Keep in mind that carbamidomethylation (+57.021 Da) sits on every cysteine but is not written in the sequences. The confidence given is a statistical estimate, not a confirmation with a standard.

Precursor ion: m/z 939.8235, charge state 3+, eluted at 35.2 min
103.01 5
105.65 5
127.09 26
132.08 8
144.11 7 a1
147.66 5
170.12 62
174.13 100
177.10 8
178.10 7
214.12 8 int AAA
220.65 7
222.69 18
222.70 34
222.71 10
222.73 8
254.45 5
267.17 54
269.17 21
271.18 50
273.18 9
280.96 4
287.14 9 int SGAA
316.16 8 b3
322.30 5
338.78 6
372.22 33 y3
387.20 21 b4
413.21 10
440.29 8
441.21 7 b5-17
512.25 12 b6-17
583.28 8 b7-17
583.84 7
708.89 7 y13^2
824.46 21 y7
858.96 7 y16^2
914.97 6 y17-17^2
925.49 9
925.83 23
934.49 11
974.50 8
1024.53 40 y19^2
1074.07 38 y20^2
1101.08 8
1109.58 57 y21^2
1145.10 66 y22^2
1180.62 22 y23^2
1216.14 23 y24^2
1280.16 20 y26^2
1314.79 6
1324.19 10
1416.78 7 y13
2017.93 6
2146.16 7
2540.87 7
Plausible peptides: {"K[+43.0058]SGAAAAAVTTETAQHAQGAKPQVQPQK": "50%", "[+43.0058]-KSGAAAAAVTTETAQHAQGAKPQVQPQK": "35%"}
Precursor neutral mass: 2816.449 Da

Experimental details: The origin of the sample is Homo sapiens. The sample: material: kidney tissue; method: LC-MS/MS, Q Exactive HF. The experiment used HCD for fragmentation.